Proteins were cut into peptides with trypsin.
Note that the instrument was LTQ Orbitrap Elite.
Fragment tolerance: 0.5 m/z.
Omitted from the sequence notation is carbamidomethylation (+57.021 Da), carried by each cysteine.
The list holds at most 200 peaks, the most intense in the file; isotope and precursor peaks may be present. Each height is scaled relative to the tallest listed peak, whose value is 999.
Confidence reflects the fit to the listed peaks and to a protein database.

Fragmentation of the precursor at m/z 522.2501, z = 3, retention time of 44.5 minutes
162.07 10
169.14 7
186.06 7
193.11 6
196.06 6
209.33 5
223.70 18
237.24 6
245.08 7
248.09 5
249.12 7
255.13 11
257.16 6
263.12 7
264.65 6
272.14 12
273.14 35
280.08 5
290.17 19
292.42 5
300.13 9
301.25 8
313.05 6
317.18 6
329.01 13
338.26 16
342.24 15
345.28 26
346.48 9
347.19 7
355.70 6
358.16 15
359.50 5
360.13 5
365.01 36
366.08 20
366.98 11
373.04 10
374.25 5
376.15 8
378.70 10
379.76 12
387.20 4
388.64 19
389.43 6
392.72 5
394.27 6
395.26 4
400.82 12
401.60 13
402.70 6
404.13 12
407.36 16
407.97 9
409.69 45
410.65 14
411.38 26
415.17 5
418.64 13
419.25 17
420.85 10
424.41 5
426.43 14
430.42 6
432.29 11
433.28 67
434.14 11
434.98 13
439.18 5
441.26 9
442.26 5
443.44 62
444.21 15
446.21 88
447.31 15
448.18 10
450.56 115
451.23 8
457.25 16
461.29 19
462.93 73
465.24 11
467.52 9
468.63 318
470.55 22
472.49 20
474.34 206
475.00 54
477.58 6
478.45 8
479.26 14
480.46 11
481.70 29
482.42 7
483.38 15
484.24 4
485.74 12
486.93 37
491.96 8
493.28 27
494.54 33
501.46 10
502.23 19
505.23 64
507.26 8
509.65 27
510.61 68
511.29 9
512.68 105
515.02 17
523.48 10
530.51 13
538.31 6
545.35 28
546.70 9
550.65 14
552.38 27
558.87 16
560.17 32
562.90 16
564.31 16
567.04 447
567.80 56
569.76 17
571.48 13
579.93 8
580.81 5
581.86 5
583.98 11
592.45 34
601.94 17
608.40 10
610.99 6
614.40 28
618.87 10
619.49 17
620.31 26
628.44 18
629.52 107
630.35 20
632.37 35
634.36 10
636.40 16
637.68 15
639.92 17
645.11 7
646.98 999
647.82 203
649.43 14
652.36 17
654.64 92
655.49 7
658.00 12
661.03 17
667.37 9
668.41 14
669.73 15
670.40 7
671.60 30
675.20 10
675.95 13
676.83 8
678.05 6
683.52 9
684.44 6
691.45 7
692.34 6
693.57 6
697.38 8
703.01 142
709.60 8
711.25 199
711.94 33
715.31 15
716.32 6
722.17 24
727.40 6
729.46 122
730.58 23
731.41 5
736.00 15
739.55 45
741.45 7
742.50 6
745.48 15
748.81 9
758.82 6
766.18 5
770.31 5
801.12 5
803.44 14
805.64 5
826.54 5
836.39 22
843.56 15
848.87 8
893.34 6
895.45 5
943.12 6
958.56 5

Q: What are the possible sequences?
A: {"SGQCSCRPSVTGLR": "99%"}

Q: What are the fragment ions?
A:
  273.14 b3
  345.28 y3
  433.28 b4
  434.14 b4 iso1
  443.44 y8^2
  446.21 y4
  447.31 y4 iso1
  468.63 y12-H2O^3 or y12-NH3^3
  474.34 y12^3
  510.61 b9^2
  545.35 y5
  560.17 b10^2
  567.04 y10^2
  614.40 y6-H2O
  632.37 y6
  646.98 y11^2
  711.25 y12^2
  729.46 y7
  730.58 y7 iso1
  739.55 y13^2
  836.39 b7

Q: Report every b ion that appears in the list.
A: b3, b4, b7, b9 and b10.